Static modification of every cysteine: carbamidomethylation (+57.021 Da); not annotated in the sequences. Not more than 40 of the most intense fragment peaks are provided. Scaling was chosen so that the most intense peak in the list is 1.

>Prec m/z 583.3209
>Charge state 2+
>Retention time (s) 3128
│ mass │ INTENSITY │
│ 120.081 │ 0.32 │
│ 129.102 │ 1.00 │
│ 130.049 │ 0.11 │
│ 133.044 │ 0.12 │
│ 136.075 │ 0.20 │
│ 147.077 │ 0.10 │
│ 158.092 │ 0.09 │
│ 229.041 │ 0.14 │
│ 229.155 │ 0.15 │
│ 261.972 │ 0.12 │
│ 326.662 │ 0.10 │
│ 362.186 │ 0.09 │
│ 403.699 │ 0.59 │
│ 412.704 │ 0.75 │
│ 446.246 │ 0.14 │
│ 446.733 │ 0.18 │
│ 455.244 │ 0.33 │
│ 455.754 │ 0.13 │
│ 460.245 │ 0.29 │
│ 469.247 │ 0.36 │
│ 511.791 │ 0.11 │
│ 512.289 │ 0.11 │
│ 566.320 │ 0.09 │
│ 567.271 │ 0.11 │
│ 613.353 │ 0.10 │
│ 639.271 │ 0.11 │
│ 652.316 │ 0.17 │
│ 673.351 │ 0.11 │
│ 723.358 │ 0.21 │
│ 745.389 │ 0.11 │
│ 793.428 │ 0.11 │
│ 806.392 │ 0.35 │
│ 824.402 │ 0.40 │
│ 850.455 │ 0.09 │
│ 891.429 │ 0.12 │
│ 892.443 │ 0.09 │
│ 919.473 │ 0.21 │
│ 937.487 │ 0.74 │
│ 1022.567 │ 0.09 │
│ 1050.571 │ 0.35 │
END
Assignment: KEWAHATIIP
Confidence: 99%
Next best: none
PTMs: none
Matched intensity: 52%
From protein: Serine/threonine-protein phosphatase 2A 65 kDa regulatory subunit A alpha isoform (PPP2R1A, P30153)
Protein positions: 475-484
Species: Homo sapiens
Observed mass: 1164.627 Da
Residues whose order the peaks leave open: K1-H5
Explained peaks:
- 229.155: y2
- 652.316: b5
- 326.662: b5 2+
- 723.358: b6
- 362.186: b6 2+
- 824.402: b7
- 412.704: b7 2+
- 937.487: b8
- 469.247: b8 2+
- 1050.571: b9
- 806.392: b7-H2O
- 403.699: b7-H2O 2+
- 919.473: b8-H2O
- 460.245: b8-H2O 2+

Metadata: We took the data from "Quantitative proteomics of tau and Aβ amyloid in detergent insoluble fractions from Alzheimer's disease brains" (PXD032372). The biological material was derived from Homo sapiens. Recorded for this sample: material: frontal cortex; clinical group: Alzheimer's disease. Cleaved with Lys-N. Instrument = Orbitrap Eclipse; fragmentation = HCD.